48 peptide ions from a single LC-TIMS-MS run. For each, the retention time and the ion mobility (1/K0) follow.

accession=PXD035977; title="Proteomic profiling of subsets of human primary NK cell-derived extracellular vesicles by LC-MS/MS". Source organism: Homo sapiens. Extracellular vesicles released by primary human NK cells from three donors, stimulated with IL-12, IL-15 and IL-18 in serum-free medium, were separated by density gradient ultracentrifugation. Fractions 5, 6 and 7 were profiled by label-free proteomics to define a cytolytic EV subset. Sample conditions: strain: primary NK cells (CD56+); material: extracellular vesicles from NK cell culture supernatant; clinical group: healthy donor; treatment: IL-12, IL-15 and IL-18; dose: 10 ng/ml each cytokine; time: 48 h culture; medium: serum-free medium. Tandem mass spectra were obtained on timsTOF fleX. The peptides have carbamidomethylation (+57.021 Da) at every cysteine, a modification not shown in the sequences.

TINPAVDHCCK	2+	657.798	8.3	0.948
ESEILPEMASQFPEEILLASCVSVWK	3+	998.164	62.8	1.163
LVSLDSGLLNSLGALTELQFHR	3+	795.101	58.0	1.069
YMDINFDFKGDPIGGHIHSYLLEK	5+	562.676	40.4	0.894
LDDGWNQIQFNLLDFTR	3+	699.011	57.7	0.934
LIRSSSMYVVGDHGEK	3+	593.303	11.4	0.900
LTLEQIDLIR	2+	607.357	38.1	0.902
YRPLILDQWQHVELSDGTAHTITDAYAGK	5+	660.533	36.4	0.951
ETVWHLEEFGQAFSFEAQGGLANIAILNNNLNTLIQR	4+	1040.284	62.3	1.221
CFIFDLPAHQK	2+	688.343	28.4	1.016
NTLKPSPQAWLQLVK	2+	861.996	35.7	1.123
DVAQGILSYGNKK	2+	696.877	20.2	1.035
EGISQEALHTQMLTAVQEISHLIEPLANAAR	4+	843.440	60.6	1.058
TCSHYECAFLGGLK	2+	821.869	23.0	1.087
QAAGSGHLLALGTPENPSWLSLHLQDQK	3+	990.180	37.8	1.116
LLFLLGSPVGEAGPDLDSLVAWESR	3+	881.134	61.8	1.168
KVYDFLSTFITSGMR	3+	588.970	48.2	0.898
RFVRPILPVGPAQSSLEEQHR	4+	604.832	21.6	0.976
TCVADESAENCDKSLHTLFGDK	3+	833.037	22.5	1.022
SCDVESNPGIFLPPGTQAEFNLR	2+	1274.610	45.4	1.274
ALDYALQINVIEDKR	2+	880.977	32.5	1.184
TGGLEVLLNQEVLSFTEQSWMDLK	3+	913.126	64.1	1.116
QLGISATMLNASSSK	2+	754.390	27.0	1.036
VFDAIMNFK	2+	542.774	34.7	0.878
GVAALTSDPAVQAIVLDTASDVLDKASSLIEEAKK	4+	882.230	63.4	1.134
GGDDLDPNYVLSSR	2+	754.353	27.4	1.023
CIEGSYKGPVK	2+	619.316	9.4	0.950
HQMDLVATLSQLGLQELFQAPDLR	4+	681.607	62.4	0.940
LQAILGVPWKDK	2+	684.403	29.2	1.059
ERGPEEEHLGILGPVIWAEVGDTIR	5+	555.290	49.0	0.882
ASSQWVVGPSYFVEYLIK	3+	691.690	58.3	0.923
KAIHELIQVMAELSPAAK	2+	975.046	36.1	1.182
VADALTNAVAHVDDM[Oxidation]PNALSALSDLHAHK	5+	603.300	34.7	0.895
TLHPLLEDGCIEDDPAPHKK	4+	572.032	17.5	0.853
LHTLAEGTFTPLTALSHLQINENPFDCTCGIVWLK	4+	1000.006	57.8	1.149
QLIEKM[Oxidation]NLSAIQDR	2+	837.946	19.9	1.123
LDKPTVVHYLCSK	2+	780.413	17.0	1.095
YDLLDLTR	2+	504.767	35.0	0.868
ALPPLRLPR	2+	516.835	22.5	0.900
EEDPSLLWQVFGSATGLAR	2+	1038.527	59.2	1.212
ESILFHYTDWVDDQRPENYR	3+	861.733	35.3	0.986
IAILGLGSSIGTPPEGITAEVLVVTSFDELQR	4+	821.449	65.2	1.092
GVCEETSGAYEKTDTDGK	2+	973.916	9.9	1.182
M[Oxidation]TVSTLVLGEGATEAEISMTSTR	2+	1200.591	39.5	1.275
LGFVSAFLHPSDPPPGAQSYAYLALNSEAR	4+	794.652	49.7	1.114
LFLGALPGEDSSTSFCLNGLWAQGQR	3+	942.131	55.4	1.142
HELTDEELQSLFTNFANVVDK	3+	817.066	56.0	0.961
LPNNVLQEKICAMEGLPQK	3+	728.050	32.8	0.948